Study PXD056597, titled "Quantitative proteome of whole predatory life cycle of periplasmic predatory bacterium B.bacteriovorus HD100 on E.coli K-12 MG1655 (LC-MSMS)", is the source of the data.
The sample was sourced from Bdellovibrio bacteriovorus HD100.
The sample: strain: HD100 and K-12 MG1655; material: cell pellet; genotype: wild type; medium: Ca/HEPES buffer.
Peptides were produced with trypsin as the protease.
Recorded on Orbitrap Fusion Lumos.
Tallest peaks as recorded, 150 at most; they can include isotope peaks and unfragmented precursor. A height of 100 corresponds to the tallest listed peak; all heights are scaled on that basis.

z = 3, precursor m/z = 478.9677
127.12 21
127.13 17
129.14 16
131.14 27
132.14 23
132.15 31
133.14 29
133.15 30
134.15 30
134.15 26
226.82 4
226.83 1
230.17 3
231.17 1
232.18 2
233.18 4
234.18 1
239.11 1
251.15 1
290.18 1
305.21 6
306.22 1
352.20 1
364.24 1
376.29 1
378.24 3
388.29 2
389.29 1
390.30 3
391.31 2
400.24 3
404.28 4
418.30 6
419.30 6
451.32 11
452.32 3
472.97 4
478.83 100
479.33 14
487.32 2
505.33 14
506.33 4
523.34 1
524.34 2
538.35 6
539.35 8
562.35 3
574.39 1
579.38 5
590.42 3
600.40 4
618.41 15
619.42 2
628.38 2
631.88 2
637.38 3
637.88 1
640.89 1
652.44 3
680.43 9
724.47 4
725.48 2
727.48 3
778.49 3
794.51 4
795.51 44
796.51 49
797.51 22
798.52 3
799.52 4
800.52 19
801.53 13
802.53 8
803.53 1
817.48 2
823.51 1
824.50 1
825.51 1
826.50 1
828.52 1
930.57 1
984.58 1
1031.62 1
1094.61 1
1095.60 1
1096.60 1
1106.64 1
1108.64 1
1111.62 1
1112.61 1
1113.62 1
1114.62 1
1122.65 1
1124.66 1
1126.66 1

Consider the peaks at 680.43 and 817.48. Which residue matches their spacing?
Gap of 137.05 observed, consistent with residue mass 137.06 for histidine (H).

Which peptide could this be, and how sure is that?
(tmtpro)-VTLHTQK(tmtpro)
Match probability: 0.99
Could also be: none

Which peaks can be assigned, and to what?
451.32 (y1+), 579.38 (y2+), 680.43 (y3+), 817.48 (y4+), 930.57 (y5+), 1031.62 (y6+), 404.28 (b1+), 505.33 (b2+), 618.41 (b3+), 378.24 (b4++), 984.58 (b6+), 562.35 (y2-NH3+), 400.24 (y4-H2O++), 487.32 (b2-H2O+), 600.40 (b3-H2O+), 376.29 (a1+), 590.42 (a3+), 472.97 (p-H2O+++), 352.20 (int. TLH), 305.21 (tag ion), 127.12 (reporter ion), 127.13 (reporter ion), 129.14 (reporter ion), 131.14 (reporter ion), 132.14 (reporter ion), 132.15 (reporter ion), 133.14 (reporter ion), 133.15 (reporter ion), 134.15 (reporter ion), 134.15 (reporter ion), 306.22 (tag ion isotope), 452.32 (y1+ isotope), 506.33 (b2+ isotope), 619.42 (b3+ isotope)

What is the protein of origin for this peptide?
Chaperone protein HtpG (htpG, P61184), residues 135 to 141.

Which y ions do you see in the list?
y1, y2, y3, y4, y5 and y6.